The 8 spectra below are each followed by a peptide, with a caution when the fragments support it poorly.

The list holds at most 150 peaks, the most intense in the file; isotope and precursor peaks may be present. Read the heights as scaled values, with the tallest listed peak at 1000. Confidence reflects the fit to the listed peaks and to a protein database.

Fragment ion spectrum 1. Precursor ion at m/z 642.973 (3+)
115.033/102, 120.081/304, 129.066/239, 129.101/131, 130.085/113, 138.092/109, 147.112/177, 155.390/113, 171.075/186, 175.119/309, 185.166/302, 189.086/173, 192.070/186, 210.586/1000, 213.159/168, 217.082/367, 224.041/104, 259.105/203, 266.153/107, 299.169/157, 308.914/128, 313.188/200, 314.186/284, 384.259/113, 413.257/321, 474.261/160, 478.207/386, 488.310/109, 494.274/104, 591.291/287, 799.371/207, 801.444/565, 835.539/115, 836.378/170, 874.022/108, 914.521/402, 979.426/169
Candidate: TDLFSREEINMIC[+71.0371]ER
Posterior probability: 0.90
Fragment annotation: 478.207 -> y3; 217.082 -> b2; 175.119 -> y1; 120.081 -> Imm-F; 591.291 -> y4; 799.371 -> y12++; 189.086 -> a2; 836.378 -> y6

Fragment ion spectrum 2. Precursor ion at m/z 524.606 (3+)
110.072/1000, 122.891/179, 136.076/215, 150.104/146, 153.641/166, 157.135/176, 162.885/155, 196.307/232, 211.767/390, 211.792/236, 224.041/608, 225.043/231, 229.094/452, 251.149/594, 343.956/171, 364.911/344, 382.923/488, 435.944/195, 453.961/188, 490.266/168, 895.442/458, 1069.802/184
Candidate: NNVHLVPGNHDISR
Posterior probability: 0.60
Fragment annotation: 110.072 -> Imm-H; 895.442 -> y8; 229.094 -> b2; 490.266 -> y4

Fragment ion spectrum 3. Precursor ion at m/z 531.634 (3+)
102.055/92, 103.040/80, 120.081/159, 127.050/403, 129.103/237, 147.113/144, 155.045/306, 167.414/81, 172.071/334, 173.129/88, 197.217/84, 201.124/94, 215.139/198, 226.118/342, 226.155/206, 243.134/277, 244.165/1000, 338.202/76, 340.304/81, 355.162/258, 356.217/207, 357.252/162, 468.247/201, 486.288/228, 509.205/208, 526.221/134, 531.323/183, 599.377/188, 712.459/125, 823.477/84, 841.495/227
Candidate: GNPQELIELLELPK
Posterior probability: 0.99
Fragment annotation: 244.165 -> y2; 226.118 -> internal-PQ; 172.071 -> b2; 155.045 -> b2-NH3; 243.134 -> internal-EL; 355.162 -> internal-PQE; 129.103 -> y1-H2O; 486.288 -> y4; 841.495 -> y7; 509.205 -> b5-NH3; 356.217 -> internal-ELI; 226.155 -> y2-H2O; 468.247 -> internal-PQEL; 215.139 -> internal-EL-CO; 599.377 -> y5; 357.252 -> y3; 147.113 -> y1; 526.221 -> b5; 712.459 -> y6; 102.055 -> Imm-E; 823.477 -> y7-H2O

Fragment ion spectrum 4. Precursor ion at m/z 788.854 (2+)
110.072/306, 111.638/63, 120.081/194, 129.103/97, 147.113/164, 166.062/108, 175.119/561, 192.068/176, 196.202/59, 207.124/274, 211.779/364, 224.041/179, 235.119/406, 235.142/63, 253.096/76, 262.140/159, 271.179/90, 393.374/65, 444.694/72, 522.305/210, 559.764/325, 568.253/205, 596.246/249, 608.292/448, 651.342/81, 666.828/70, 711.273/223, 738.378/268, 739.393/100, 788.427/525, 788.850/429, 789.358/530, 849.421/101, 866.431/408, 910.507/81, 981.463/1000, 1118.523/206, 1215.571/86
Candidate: (-17.03)-QYSPHDQSESFLR
Posterior probability: 0.99
Fragment annotation: 981.463 -> y8; 175.119 -> y1; 789.358 -> precursor++ isotope; 608.292 -> y10++; 788.850 -> precursor++; 866.431 -> y7; 235.119 -> internal-PH; 559.764 -> y9++; 110.072 -> Imm-H; 207.124 -> internal-PH-CO; 738.378 -> y6; 596.246 -> b5; 711.273 -> b6; 522.305 -> y4; 1118.523 -> y9; 568.253 -> a5; 120.081 -> Imm-F; 271.179 -> y2-NH3; 1215.571 -> y10; 651.342 -> y5

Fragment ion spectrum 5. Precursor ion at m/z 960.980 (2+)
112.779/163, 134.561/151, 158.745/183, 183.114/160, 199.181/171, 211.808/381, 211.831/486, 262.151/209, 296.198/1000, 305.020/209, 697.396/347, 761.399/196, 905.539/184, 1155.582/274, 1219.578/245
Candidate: VTILC[+71.0371]TGSQGEPM[+15.9949]AALSR
Posterior probability: 0.60
Fragment annotation: 296.198 -> b3-H2O; 697.396 -> y7-CH4SO; 1155.582 -> y12-CH4SO; 1219.578 -> y12; 262.151 -> y2; 761.399 -> y7; 183.114 -> b2-H2O

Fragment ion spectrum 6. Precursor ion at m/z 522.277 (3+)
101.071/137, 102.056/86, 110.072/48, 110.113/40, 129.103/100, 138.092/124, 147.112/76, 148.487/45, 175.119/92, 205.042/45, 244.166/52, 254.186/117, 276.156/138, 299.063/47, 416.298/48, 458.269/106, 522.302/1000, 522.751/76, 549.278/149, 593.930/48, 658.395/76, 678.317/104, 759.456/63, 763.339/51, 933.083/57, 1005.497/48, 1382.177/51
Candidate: TRYQEQTNQLRK
Posterior probability: 0.99
Fragment annotation: 549.278 -> b4; 101.071 -> Imm-Q; 678.317 -> b5; 129.103 -> y1-H2O; 102.056 -> Imm-E; 147.112 -> y1; 658.395 -> y5; 759.456 -> y6; 416.298 -> y3

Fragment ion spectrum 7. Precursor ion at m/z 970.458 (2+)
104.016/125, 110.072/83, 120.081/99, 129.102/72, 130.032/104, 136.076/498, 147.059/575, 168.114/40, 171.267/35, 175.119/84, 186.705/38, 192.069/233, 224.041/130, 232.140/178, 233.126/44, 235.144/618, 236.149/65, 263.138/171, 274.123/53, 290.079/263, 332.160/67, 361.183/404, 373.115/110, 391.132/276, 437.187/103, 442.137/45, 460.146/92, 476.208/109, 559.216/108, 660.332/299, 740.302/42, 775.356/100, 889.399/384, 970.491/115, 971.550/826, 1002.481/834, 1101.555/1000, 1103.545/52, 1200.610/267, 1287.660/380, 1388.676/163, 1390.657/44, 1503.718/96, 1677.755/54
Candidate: YVC[+71.0371]DTSVVLNDALDEGR
Posterior probability: 0.90
Fragment annotation: 1101.555 -> y10; 1002.481 -> y9; 235.144 -> a2; 136.076 -> Imm-Y; 361.183 -> y3; 889.399 -> y8; 1287.660 -> y12; 660.332 -> y6; 1200.610 -> y11; 290.079 -> internal-C[+71.0371]D; 232.140 -> y2; 263.138 -> b2; 1388.676 -> y13; 476.208 -> y4; 437.187 -> b3; 775.356 -> y7; 1503.718 -> y14; 175.119 -> y1; 236.149 -> a2 isotope; 1677.755 -> y15; 274.123 -> internal-VC[+71.0371]; 740.302 -> b6

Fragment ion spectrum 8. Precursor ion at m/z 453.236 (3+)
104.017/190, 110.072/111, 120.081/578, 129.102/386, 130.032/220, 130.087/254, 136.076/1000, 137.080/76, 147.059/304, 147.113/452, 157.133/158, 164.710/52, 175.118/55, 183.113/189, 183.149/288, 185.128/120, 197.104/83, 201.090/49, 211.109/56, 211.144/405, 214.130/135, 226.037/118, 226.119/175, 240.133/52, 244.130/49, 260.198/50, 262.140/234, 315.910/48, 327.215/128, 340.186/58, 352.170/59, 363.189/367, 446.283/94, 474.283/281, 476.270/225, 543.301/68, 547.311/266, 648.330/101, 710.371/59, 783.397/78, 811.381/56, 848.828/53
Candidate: GRIFC[+71.0371]YALTDK
Posterior probability: 0.90
Fragment annotation: 136.076 -> Imm-Y; 120.081 -> Imm-F; 147.113 -> y1; 129.102 -> y1-H2O; 363.189 -> y3; 474.283 -> b4; 547.311 -> y5; 130.087 -> y1-NH3; 262.140 -> y2; 476.270 -> y4; 157.133 -> internal-AL-CO; 214.130 -> b2; 327.215 -> b3; 185.128 -> internal-AL; 648.330 -> b5; 197.104 -> b2-NH3; 137.080 -> Imm-Y isotope; 710.371 -> y6; 244.130 -> y2-H2O

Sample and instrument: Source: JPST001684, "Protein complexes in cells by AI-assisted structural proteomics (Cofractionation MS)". The sample was obtained from Bacillus subtilis subsp. subtilis str. 168. Digested with trypsin. Instrument used: Q Exactive.